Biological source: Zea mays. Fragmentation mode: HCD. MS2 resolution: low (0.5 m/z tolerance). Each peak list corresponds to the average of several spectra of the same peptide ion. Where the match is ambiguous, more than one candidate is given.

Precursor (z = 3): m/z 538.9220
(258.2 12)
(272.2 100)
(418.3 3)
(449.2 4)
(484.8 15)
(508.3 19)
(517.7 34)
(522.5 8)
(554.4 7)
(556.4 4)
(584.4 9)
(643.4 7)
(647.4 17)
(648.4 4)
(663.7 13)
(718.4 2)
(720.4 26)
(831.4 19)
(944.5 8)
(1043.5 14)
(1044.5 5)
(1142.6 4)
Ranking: {"HSGLLYC(+57.02)HM(+15.99)VEPR": "near certain, 99%"}
Modifications: carbamidomethylation on C7 and oxidation on M9; Calculated mass: 1613.7443 Da; Explained intensity: 62%
Fragment assignments: 272.2 [y2], 484.8 [b8++], 508.3 [b5], 554.4 [y8++], 643.4 [a6], 647.4 [y5], 648.4 [y5 M+1], 663.7 [b11-H2O++ or b11-NH3++], 831.4 [b7], 944.5 [y7]